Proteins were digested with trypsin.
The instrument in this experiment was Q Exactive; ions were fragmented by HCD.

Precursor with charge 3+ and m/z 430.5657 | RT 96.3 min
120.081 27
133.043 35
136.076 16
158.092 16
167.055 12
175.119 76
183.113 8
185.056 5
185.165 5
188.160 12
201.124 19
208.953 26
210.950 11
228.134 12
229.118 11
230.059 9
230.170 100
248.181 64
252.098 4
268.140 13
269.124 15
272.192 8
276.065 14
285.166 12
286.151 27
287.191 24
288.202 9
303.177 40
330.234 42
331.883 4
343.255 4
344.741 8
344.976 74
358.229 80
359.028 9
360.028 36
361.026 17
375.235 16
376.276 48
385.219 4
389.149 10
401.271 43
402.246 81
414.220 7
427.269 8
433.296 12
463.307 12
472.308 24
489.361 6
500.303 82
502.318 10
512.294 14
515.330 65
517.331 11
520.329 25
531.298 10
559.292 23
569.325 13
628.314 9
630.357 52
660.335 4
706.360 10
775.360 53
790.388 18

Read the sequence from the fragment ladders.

Precursor m/z 430.5657, charge 3+, neutral mass 1288.675 Da.

y ladder, read from the C-terminal end, beginning with water plus a proton (19.018):
y1 175.119: +156.101 = R
y2 303.177: +128.058 = Q
y3 402.246: +99.069 = V
y4 515.330: +113.084 = L/I
y5 630.357: +115.027 = D
y6 790.388: +160.031 = C(+57.02)
End of the y ladder to MH+: 499.29 = a gap (could be N + R, after taking off the terminal +229.16, in either order)

Starting from a proton (1.007), the b series reads from the N-terminus:
b1 287.191: +286.184 = G with the terminal +229.16
b2 358.229: +71.038 = A
b4 500.303: +142.074 = tentatively A + A
b5 660.335: +160.032 = C(+57.02)
b6 775.360: +115.025 = D

Partial sequence: (tmt)-GA{142.074}C(cam)DLVQR. Mass does not tell L from I, so L stands for either.

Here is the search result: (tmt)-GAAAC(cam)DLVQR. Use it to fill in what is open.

- AA: calculated 142.074, observed 142.074
Calculated mass 1288.676 Da; observed 1288.675 Da.

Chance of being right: 0.99
Peaks accounted for: 175.12 (y(1)), 303.18 (y(2)), 402.25 (y(3)), 515.33 (y(4)), 630.36 (y(5)), 790.39 (y(6)), 287.19 (b(1)), 358.23 (b(2)), 500.30 (b(4)), 660.34 (b(5)), 775.36 (b(6)), 158.09 (y(1)-NH3), 285.17 (y(2)-H2O), 286.15 (y(2)-NH3), 385.22 (y(3)-NH3), 330.23 (a(2)), 401.27 (a(3)), 472.31 (a(4)), 201.12 (int DL-CO), 228.13 (int VQ), 229.12 (int DL), 276.07 (int C(cam)D), 389.15 (int C(cam)DL), 133.04 (C(cam) immonium), 230.17 (whole tag)